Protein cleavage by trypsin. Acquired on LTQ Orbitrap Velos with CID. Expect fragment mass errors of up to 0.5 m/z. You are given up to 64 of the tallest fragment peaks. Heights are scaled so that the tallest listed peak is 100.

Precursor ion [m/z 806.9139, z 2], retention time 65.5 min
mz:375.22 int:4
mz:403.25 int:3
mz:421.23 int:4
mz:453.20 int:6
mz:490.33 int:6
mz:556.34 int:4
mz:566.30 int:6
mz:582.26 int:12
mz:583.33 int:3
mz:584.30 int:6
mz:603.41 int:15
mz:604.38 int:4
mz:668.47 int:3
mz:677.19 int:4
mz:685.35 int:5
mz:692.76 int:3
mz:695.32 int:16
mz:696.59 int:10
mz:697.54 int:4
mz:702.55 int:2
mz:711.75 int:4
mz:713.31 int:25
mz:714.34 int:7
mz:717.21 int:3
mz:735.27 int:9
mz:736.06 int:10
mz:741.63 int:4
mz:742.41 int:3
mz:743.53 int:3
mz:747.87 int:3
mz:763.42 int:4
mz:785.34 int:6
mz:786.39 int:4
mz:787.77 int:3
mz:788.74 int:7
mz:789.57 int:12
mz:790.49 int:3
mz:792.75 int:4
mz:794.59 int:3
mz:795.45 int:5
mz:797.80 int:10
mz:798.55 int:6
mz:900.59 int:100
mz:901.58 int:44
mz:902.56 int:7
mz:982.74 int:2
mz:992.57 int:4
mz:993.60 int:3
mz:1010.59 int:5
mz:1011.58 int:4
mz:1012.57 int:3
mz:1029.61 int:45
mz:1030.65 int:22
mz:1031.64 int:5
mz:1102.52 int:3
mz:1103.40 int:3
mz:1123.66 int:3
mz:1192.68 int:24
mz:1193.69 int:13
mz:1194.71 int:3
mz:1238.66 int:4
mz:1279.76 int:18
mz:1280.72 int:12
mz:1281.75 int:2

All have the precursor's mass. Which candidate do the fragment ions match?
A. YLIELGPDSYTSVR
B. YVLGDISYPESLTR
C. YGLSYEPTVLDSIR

Candidate C.

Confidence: confident, 99%
Fragment assignments: 375.22 (y3); 490.33 (y4); 603.41 (y5); 702.55 (y6); 900.59 (y8); 1029.61 (y9); 1192.68 (y10); 1279.76 (y11); 421.23 (b4); 584.30 (b5); 713.31 (b6); 1010.59 (b9); 1123.66 (b10); 1238.66 (b11); 403.25 (b4-H2O); 566.30 (b5-H2O); 695.32 (b6-H2O); 992.57 (b9-H2O); 556.34 (a5); 797.80 (p-H2O++); 604.38 (y5 M+1); 714.34 (b6 M+1); 901.58 (y8 M+1); 993.60 (b9-H2O M+1); 1030.65 (y9 M+1); 1193.69 (y10 M+1); 1280.72 (y11 M+1)